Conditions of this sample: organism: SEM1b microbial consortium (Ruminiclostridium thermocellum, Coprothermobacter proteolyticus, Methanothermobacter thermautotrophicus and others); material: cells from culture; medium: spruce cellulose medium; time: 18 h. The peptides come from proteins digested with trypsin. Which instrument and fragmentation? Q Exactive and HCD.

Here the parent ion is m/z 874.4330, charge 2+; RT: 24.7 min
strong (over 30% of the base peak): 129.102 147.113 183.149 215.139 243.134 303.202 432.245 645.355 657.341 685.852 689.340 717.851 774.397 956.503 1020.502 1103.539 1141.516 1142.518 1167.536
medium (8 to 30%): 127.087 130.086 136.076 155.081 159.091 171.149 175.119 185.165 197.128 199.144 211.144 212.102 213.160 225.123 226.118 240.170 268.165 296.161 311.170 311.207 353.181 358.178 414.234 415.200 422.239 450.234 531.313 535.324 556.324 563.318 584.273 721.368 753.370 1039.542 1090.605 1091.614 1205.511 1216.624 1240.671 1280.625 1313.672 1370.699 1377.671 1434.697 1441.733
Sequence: EIAGPLM(+15.99)M(+15.99)VENVEGVK
Estimated probability: 99%
Alternatives: none found
PTMs: oxidation on M7 and oxidation on M8 | Molecular formula: C74H126N18O26S2 | Calculated mass: 1746.8532 Da | Error: -1.0 ppm | Intensity explained: 78% | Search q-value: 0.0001 | Taxon: Tepidanaerobacter acetatoxydans | Stretches of unproven order: E1-I2, M8-V9, G14-V15
Peak identities: 127.087 int. GP-CO, 129.102 y1-H2O, 130.086 y1-NH3, 147.113 y1, 155.081 int. GP, 183.149 int. PL-CO, 211.144 int. PL, 215.139 a2, 225.123 b2-H2O, 226.118 int. AGP, 243.134 b2, 268.165 int. GPL, 296.161 b3-H2O, 303.202 y3, 353.181 b4-H2O, 358.178 int. PLM(+15.99), 414.234 y4-H2O, 415.200 int. GPLM(+15.99), 432.245 y4, 450.234 b5-H2O, 531.313 y5, 563.318 b6-H2O, 584.273 y10++, 645.355 y6, 657.341 y12-CH4SO++, 685.852 y13-CH4SO++, 689.340 y12++, 717.851 y13++, 721.368 y14-CH4SO++, 753.370 y14++, 774.397 y7, 956.503 y9-CH4SO, 1020.502 y9, 1103.539 y10-CH4SO, 1167.536 y10, 1216.624 y11-CH4SO, 1280.625 y11, 1313.672 y12-CH4SO, 1370.699 y13-CH4SO, 1377.671 y12, 1434.697 y13, 1441.733 y14-CH4SO